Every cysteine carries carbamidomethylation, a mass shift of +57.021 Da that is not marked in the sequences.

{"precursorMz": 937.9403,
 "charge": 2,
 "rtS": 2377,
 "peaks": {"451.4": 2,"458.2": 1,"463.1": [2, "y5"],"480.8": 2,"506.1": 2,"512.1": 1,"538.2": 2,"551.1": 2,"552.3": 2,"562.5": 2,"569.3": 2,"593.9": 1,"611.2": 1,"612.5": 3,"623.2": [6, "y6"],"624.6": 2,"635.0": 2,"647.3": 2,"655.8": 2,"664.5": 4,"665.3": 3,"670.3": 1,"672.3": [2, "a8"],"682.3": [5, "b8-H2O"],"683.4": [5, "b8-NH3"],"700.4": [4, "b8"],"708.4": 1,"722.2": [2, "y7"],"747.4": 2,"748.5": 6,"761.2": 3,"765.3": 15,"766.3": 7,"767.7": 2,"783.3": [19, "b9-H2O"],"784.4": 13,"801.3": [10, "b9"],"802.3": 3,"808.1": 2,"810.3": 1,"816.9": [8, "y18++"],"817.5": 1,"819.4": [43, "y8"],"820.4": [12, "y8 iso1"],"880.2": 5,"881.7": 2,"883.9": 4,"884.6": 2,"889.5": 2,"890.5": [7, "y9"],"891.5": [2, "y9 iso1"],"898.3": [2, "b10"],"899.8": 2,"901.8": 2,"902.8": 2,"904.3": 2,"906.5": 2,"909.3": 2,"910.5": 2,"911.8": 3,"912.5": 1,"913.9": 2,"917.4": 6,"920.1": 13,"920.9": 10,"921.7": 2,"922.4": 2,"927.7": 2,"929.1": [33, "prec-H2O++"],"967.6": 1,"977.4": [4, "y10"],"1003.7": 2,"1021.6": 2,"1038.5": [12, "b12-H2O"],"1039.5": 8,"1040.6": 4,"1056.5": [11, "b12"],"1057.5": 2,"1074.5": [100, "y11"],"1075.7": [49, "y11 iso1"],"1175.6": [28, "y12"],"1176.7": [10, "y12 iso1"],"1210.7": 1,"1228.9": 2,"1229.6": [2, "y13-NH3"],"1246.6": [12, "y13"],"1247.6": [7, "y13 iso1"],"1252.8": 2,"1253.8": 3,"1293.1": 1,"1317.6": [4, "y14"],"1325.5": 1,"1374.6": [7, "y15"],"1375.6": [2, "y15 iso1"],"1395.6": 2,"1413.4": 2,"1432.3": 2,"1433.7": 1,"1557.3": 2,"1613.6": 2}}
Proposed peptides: {"IEGSNGAATPSAPVCGSGSR": "99%"}
Mods: only the fixed ones
Calculated mass: 1873.8588 Da
Mass error: +3.8 ppm
Share of listed intensity explained: 67%
Bonds covered: 12 of 19
Source protein: SRC kinase signaling inhibitor 1 (Srcin1, Q9QXY2)
Residues: 634-653
Neutral mass: 1873.866 Da
Residues whose order the peaks leave open: I1-E2, G3-N5, G16-R20

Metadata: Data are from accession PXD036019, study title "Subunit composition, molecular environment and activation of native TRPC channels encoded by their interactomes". Species in the dataset: Mus musculus and Rattus norvegicus. Recorded for this sample: material: brain plasma membrane-enriched fraction; extract: solubilised in ComplexioLyte CL-91. Digest: trypsin. Low-resolution MS/MS; allow 0.5 m/z on fragment masses.